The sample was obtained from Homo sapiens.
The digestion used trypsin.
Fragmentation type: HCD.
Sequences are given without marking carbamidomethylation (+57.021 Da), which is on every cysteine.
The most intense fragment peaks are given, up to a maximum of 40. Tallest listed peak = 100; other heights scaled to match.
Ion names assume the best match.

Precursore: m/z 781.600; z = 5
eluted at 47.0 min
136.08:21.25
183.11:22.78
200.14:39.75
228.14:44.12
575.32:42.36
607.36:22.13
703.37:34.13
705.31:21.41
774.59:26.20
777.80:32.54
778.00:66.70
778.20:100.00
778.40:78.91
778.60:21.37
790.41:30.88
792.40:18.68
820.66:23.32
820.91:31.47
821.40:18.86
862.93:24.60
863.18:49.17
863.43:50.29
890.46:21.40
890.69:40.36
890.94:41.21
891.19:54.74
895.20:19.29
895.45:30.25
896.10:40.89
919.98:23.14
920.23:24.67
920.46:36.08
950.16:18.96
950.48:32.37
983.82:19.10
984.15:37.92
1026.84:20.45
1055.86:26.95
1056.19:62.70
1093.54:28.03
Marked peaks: y5 (575.32); y7 (703.37); y8 (790.41); y26+++ (983.82); y27+++ (1026.84); y28+++ (1055.86); y29+++ (1093.54); b2 (228.14); b6-H2O (607.36); a2 (200.14); precursor-H2O^5 (777.80); precursor-NH3^5 (778.00); imm Y (136.08); precursor-NH3^5 isotope (778.20); precursor-NH3^5 2nd isotope (778.40); precursor-NH3^5 3rd isotope (778.60); y26+++ isotope (984.15); y28+++ isotope (1056.19)
Suggested sequence: QVVQGLLSETYLEAHRIVKMNKSEDDESGAGELTR isolated at M+1
Conf.: 60%
Other candidates: -